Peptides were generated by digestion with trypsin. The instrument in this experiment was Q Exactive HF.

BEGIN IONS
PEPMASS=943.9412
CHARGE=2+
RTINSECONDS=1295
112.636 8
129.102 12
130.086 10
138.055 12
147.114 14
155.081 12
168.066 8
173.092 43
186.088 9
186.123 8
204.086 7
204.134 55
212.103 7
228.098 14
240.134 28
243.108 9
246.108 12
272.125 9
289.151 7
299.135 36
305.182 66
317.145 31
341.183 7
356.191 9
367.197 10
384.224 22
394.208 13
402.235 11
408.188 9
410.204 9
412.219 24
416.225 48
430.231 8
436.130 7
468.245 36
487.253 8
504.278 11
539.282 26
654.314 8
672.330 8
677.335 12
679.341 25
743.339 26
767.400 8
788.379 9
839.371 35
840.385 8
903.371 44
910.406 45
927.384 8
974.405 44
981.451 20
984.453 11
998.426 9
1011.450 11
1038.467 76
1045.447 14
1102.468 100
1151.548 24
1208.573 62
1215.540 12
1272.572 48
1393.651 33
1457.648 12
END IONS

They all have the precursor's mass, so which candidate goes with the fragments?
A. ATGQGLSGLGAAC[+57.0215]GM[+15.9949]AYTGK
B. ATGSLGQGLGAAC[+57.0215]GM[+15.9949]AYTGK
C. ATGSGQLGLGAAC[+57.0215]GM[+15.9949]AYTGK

ATGSLGQGLGAAC[+57.0215]GM[+15.9949]AYTGK (B). In terms of matched b and y ions, the counts are 14 for A, 18 for B and 15 for C.

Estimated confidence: 0.99
Labelled peaks: [(147.114, "y1"), (204.134, "y2"), (305.182, "y3"), (468.245, "y4"), (539.282, "y5"), (743.339, "y7"), (903.371, "y8"), (974.405, "y9"), (1045.447, "y10"), (1102.468, "y11"), (1215.540, "y12"), (1272.572, "y13"), (1457.648, "y15"), (173.092, "b2"), (317.145, "b4"), (430.231, "b5"), (487.253, "b6"), (672.330, "b8"), (129.102, "y1-H2O"), (130.086, "y1-NH3"), (186.123, "y2-H2O"), (679.341, "y7-CH4SO"), (839.371, "y8-CH4SO"), (910.406, "y9-CH4SO"), (981.451, "y10-CH4SO"), (1038.467, "y11-CH4SO"), (1151.548, "y12-CH4SO"), (1208.573, "y13-CH4SO"), (1393.651, "y15-CH4SO"), (155.081, "b2-H2O"), (212.103, "b3-H2O"), (299.135, "b4-H2O"), (412.219, "b5-H2O"), (654.314, "b8-H2O"), (767.400, "b9-H2O"), (289.151, "a4"), (402.235, "a5"), (186.088, "internal-GQ"), (228.098, "internal-TGS-H2O"), (243.108, "internal-GQG"), (246.108, "internal-TGS"), (356.191, "internal-LGQG"), (436.130, "internal-AC[+57.0215]GM[+15.9949]")]